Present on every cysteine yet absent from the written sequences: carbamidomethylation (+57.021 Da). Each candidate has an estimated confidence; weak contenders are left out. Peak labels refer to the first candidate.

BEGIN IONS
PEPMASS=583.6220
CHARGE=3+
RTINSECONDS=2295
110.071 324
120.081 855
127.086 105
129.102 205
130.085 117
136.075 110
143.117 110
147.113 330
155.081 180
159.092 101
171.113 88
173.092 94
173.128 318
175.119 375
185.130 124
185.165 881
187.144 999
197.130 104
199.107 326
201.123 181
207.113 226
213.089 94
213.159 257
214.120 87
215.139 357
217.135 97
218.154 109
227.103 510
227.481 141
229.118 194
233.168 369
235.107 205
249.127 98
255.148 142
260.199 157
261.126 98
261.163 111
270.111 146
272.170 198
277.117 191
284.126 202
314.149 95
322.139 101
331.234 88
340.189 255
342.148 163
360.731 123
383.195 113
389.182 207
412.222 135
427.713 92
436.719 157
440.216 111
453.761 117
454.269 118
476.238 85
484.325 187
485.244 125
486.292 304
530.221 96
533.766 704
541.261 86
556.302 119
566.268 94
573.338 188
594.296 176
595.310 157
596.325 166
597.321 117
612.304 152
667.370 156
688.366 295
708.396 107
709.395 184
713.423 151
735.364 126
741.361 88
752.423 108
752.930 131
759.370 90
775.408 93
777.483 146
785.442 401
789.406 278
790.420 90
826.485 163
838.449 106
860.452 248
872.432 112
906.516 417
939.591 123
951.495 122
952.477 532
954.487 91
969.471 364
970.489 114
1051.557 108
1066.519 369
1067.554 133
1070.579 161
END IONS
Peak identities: 147.11 [y1+ +K], 260.20 [y2+ +I], 331.23 [y3+ +A], 573.34 [y5+ +NQ], 688.37 [y6+ +D], 789.41 [y7+ +T], 860.45 [y8+ +A], 155.08 [b2+ +GP], 270.11 [b3+ +D], 440.22 [b5+ +GL], 541.26 [b6+ +T], 612.30 [b7+ +A], 759.37 [b8+ +F], 129.10 [y1-H2O+], 130.09 [y1-NH3+], 594.30 [b7-H2O+], 741.36 [b8-H2O+], 127.09 [a2+], 412.22 [a5+], 120.08 [imm(F)]
Candidate: GPDGLTAFEATDNQAIK isolated at M+1
Conf.: fairly confident
Calculated mass: 1746.8424 Da
Explained intensity: 20%
Cleavages seen: 13 of 16
Measured neutral mass: 1747.844 Da (M+1 peak)

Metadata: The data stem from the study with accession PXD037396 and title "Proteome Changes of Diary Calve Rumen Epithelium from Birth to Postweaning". Biological source: Bos taurus. Sample conditions: strain: Holstein; material: rumen epithelium. The digesting enzyme was trypsin. Data were collected with HCD fragmentation on Q Exactive HF.